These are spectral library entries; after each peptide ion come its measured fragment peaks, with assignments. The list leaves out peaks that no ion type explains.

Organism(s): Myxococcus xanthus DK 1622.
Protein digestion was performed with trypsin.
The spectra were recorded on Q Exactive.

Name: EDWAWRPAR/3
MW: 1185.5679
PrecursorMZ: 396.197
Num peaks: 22
84.045 16 imm. E-H2O
88.040 3 imm. D
102.056 10 a1
112.087 7 imm. R-NH3
158.093 2 y1-NH3
159.092 93 imm. W
175.119 18 y1
217.082 2 a2
227.066 6 b2-H2O
230.129 6 int WA-CO
241.644 2 y4-NH3 2+
250.159 16 y4 2+
258.124 5 int WA
343.199 60 y5 2+
378.717 100 y6 2+
413.145 5 b3-H2O
414.226 3 int AWR
471.756 39 y7 2+
482.283 8 y4-NH3
529.268 10 y8 2+
668.357 5 y5-NH3
739.397 2 y6-NH3
Estimated probability: 0.99

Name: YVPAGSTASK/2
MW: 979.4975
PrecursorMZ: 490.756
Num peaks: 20
70.066 92 imm. P
72.082 20 imm. V
84.081 13 imm. K-NH3
129.103 22 y1-H2O
130.086 5 y1-NH3
136.076 99 imm. Y
141.102 22 int PA-CO
147.113 13 y1
169.098 16 int PA
226.120 4 int PAG
234.145 9 y2
235.144 96 a2
263.138 15 b2
359.690 100 y8 2+
406.232 3 y4
485.236 8 int PAGSTA
550.280 23 y6
621.321 37 y7
700.357 3 y8-H2O
718.372 55 y8
Estimated probability: 0.99

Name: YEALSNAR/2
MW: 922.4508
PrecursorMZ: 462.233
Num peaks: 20
84.045 5 imm. E-H2O
86.097 14 imm. L/I
102.056 8 imm. E
112.087 1 imm. R-NH3
136.076 100 imm. Y
158.092 2 y1-NH3
173.128 1 int LS-CO
175.119 17 y1
201.125 2 int LS
246.156 1 y2
265.118 49 a2
293.113 29 b2
343.172 1 y3-NH3
360.199 2 y3
364.150 6 b3
447.232 18 y4
560.315 14 y5
631.352 58 y6
742.378 5 y7-H2O
760.397 16 y7
Estimated probability: 0.99